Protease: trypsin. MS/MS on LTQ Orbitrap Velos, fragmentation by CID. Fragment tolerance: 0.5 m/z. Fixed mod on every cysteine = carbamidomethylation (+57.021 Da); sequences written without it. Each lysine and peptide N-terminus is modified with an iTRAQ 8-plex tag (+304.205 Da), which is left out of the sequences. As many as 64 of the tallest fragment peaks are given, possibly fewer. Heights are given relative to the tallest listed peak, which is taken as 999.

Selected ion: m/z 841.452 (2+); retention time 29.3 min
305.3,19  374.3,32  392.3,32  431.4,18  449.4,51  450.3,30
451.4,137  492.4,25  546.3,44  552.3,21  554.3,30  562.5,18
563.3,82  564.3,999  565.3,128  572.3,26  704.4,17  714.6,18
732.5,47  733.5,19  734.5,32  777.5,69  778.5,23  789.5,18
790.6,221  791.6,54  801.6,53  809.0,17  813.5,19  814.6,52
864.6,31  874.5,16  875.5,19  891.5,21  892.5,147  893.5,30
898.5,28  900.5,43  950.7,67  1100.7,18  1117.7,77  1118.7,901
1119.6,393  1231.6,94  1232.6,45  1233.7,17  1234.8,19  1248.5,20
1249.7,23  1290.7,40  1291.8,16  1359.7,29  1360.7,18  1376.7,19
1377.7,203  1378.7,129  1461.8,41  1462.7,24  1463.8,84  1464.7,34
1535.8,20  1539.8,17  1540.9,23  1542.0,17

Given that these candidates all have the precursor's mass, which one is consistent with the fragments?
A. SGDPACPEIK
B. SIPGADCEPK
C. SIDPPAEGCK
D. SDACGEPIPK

Answer A: SGDPACPEIK. For the b and y ions, the match counts are 12 for A, 4 for B, 5 for C and 5 for D.

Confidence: 0.99
What each peak is:
- 451.4: y1
- 790.6: y4
- 950.7: y5
- 1118.7: y7
- 1290.7: y9
- 392.3: b1
- 449.4: b2
- 564.3: b3
- 732.5: b5
- 892.5: b6
- 1231.6: b9
- 546.3: b3-H2O
- 864.6: a6
- 565.3: b3 isotope
- 733.5: b5 isotope
- 791.6: y4 isotope
- 893.5: b6 isotope
- 1119.6: y7 isotope
- 1232.6: b9 isotope
- 1291.8: y9 isotope